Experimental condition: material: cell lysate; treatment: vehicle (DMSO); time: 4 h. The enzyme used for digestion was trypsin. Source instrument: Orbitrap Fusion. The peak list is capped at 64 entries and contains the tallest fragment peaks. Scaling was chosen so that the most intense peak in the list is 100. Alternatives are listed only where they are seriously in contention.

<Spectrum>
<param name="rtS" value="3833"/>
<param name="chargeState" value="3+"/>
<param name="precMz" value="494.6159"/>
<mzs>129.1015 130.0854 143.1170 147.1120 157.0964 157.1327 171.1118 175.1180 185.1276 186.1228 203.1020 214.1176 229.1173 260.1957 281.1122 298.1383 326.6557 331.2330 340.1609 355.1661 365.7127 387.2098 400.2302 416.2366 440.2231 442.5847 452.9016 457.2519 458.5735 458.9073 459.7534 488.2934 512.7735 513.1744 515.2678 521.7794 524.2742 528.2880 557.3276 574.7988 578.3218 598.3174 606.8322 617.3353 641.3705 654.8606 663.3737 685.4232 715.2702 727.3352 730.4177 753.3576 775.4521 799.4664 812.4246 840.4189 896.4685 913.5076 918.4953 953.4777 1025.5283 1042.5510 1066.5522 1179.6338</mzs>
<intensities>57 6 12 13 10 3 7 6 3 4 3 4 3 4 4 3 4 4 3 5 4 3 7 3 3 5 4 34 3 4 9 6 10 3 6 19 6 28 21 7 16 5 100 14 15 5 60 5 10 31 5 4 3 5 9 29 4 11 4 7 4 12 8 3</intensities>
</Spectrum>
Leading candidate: GVIGIENNKPEAIK
Match probability: 0.99
Molecular formula: C65H112N18O21
Calculated mass: 1480.8249 Da
Error: +0.6 ppm
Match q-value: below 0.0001
Measured neutral mass: 1480.826 Da
Order not fixed by the main ion series: G1-V2, P10-E11
Peaks accounted for: 129.1015 a2 | 130.0854 y1-NH3 | 143.1170 IG-CO internal | 147.1120 y1 | 157.0964 b2 | 157.1327 AI-CO internal | 171.1118 IG internal | 185.1276 AI internal | 260.1957 y2 | 298.1383 PEA internal | 331.2330 y3 | 442.5847 y12^3+ | 457.2519 y8^2+ | 512.7735 y9-H2O^2+ | 521.7794 y9^2+ | 557.3276 y5 | 578.3218 y10^2+ | 598.3174 y11-NH3^2+ | 606.8322 y11^2+ | 654.8606 y12-NH3^2+ | 663.3737 y12^2+ | 685.4232 y6 | 799.4664 y7 | 913.5076 y8 | 1025.5283 y9-NH3 | 1042.5510 y9